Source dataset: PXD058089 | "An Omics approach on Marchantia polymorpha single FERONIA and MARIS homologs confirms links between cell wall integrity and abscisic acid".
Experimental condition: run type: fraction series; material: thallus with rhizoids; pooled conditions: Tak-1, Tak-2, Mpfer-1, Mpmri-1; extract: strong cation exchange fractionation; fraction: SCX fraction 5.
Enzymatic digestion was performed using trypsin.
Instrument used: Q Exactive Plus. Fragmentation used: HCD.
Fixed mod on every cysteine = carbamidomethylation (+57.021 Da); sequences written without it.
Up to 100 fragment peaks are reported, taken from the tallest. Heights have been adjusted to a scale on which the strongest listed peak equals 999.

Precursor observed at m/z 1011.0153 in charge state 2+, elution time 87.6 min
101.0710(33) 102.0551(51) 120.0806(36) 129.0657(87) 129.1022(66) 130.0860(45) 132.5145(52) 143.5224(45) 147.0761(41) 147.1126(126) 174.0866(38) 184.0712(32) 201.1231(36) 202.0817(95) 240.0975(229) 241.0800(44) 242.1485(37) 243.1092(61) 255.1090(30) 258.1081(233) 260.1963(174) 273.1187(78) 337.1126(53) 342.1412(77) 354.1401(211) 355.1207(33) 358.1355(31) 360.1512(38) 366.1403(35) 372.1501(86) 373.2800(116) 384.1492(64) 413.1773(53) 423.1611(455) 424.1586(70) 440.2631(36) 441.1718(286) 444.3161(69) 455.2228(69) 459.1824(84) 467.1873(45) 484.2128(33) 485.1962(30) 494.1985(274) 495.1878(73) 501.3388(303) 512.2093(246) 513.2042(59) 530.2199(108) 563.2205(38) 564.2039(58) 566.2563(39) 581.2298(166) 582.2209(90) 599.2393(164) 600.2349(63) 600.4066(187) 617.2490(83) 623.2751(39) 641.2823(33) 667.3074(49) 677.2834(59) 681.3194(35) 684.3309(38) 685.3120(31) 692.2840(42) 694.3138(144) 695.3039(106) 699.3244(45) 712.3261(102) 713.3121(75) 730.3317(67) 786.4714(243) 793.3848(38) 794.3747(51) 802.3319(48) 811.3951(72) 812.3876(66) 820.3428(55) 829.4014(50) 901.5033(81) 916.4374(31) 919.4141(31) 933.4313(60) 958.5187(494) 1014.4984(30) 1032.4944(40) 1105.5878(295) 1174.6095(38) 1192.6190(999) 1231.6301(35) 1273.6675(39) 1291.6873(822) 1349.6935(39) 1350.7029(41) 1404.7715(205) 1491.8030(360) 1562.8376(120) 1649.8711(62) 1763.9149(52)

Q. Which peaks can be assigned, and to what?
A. 147.1126 y1, 260.1963 y2, 373.2800 y3, 444.3161 y4, 501.3388 y5, 600.4066 y6, 786.4714 y8, 901.5033 y9, 958.5187 y10, 1105.5878 y11, 1192.6190 y12, 1291.6873 y13, 1404.7715 y14, 1491.8030 y15, 1562.8376 y16, 1649.8711 y17, 1763.9149 y18, 258.1081 b2, 372.1501 b3, 459.1824 b4, 530.2199 b5, 617.2490 b6, 730.3317 b7, 829.4014 b8, 916.4374 b9, 129.1022 y1-H2O, 130.0860 y1-NH3, 1174.6095 y12-H2O, 1273.6675 y13-H2O, 240.0975 b2-H2O, 241.0800 b2-NH3, 354.1401 b3-H2O, 355.1207 b3-NH3, 441.1718 b4-H2O, 512.2093 b5-H2O, 599.2393 b6-H2O, 712.3261 b7-H2O, 713.3121 b7-NH3, 811.3951 b8-H2O, 102.0551 a1, 129.0657 internal-GA, 174.0866 internal-NS-CO, 184.0712 internal-NS-H2O, 201.1231 internal-SI, 202.0817 internal-NS, 242.1485 internal-GAI, 243.1092 internal-QN, 255.1090 internal-NSA-H2O, 273.1187 internal-NSA, 360.1512 internal-NSAS, 101.0710 imm Q, 120.0806 imm F

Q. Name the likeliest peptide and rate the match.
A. EQNSASIVSFGDGEVGAILK
Estimated probability: 99%

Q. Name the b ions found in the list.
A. b2, b3, b4, b5, b6, b7, b8 and b9.